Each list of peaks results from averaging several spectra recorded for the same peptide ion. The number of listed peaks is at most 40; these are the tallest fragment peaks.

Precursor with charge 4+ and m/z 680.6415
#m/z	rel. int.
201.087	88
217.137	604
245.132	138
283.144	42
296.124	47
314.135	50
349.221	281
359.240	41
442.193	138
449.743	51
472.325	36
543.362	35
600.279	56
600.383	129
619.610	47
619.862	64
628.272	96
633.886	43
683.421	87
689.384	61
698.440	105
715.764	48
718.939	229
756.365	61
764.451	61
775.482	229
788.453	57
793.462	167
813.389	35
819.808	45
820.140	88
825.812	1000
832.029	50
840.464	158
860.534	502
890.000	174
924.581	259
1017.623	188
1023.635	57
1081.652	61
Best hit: LMPSEQWKGIIAVSRGGLVPGALLAR, probability 99%
Cleavages seen: 18 of 25; Source protein: Xanthine-guanine phosphoribosyltransferase (gpt, P0A9M5); Taxon: Escherichia coli; Residues whose order the peaks leave open: L1-M2, S14-R15, G16-V19, L24-R26
Peak assignments:
825.812	y24(3+)
217.137	a2
860.534	y18(2+)
349.221	y7(2+)
924.581	y19(2+)
775.482	y16(2+)
718.939	y15(2+)
1017.623	y20(2+)
793.462	y23(3+)
245.132	b2
442.193	internal PSEQ
600.383	y6
628.272	internal PSEQW
683.421	y14(2+)
619.862	y24(4+)+i
764.451	y22(3+)
1081.652	y21(2+)
756.365	internal PSEQWK
1023.635	y11
832.029	y17(2+)
314.135	internal PSE
296.124	internal PSE-H2O
619.610	y24(4+)
633.886	y13(2+)
359.240	y3
472.325	y4
543.362	y5

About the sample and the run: The sample derives from Escherichia coli. Fragmentation: HCD.